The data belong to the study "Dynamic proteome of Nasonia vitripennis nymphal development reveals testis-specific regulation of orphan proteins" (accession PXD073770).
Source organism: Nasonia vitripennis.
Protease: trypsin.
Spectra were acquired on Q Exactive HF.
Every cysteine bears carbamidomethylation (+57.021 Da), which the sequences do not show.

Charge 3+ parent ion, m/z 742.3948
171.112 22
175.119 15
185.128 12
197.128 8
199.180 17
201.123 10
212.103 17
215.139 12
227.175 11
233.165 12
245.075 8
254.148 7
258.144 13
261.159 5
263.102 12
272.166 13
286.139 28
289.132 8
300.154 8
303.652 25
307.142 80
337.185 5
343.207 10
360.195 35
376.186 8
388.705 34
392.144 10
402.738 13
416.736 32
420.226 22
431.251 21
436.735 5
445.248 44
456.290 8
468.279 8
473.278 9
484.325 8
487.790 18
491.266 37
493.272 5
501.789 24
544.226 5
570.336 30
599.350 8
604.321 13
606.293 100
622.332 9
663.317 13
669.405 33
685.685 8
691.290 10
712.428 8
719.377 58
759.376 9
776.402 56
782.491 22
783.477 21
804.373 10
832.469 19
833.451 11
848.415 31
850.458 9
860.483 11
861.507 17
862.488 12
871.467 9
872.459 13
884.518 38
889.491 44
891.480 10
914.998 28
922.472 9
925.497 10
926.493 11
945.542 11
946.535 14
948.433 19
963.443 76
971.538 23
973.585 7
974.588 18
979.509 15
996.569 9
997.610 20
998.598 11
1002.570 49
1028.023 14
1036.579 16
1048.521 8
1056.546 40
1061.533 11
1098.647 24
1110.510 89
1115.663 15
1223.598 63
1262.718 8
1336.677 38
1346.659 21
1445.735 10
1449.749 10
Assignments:
  307.14 y2 +CK
  420.23 y3 +I
  491.27 y4 +A
  606.29 y5 +D
  303.65 y5 2+
  719.38 y6 +I
  360.20 y6 2+
  848.42 y7 +E
  963.44 y8 +D
  1110.51 y9 +F
  1223.60 y10 +I
  1336.68 y11 +I
  1449.75 y12 +I
  850.46 y14 2+ +LH
  922.47 y16 2+ +SG
  979.51 y17 2+ +N
  1028.02 y18 2+ +P
  685.69 y18 3+
  1056.55 y19 2+ +G
  171.11 b2 +LG
  776.40 b8
  388.71 b8 2+
  889.49 b9 +I
  445.25 b9 2+
  1002.57 b10 +I
  501.79 b10 2+
  1115.66 b11 +I
  1262.72 b12 +F
  289.13 y2-H2O
  759.38 b8-NH3
  871.47 b9-H2O
  872.46 b9-NH3
  436.74 b9-NH3 2+
  493.27 b10-NH3 2+
  1098.65 b11-NH3
  185.13 internal AI
  199.18 internal II-CO
  212.10 internal PN
  227.18 internal II
  233.17 internal IF-CO
  245.08 internal DE
  258.14 internal SGL
  261.16 internal IF
  263.10 internal FD
  300.15 internal IDA
  376.19 internal IFD
  392.14 internal FDE
Shortlist:
- LGPNSGLHIIIFDEIDAICK	0.95
Modified residues: only the fixed ones; Formula: C100H161N25O30S; Bond coverage: 16 of 19; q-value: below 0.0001; Observed mass: 2224.163 Da; Order not shown by the fragments: S5-G6, L7-H8, C19-K20